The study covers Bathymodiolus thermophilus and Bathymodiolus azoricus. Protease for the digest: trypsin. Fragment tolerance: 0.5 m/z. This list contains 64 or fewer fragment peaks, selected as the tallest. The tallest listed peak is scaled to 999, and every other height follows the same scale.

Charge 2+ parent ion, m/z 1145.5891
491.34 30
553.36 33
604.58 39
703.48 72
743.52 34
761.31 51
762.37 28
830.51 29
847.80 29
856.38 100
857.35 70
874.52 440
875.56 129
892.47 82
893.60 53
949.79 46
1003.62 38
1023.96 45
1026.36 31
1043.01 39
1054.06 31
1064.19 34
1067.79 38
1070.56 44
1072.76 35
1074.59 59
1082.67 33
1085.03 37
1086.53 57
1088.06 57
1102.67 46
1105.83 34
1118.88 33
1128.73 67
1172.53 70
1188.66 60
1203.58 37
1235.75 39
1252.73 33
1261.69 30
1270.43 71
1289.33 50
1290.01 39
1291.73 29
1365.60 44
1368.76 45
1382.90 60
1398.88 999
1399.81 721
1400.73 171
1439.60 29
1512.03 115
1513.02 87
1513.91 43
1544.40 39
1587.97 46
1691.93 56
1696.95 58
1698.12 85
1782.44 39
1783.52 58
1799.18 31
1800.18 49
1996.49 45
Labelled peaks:
491.34 → y_4
703.48 → y_6 +VI
875.56 → y_8 +TA
1003.62 → y_9 +Q
1074.59 → y_10 +A
1188.66 → y_11 +N
1398.88 → y_13 +PL
1512.03 → y_14 +I
1696.95 → y_17 +GGA
892.47 → b_11
1102.67 → b_13 +PL
1587.97 → b_18
761.31 → b_10-H2O
874.52 → b_11-H2O
893.60 → b_11 iso1
1399.81 → y_13 iso1
1513.02 → y_14 iso1
Sequence: GGGTGYTGGAIPLNAQTAVINTEK (0.90)
Formula: C98H160N28O35
Monoisotopic mass: 2289.1601 Da
Explained intensity: 58%
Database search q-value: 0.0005
Observed mass: 2289.164 Da
Residues whose order the peaks leave open: G1-T7, G8-A10, P12-L13, T17-A18, V19-I20, N21-K24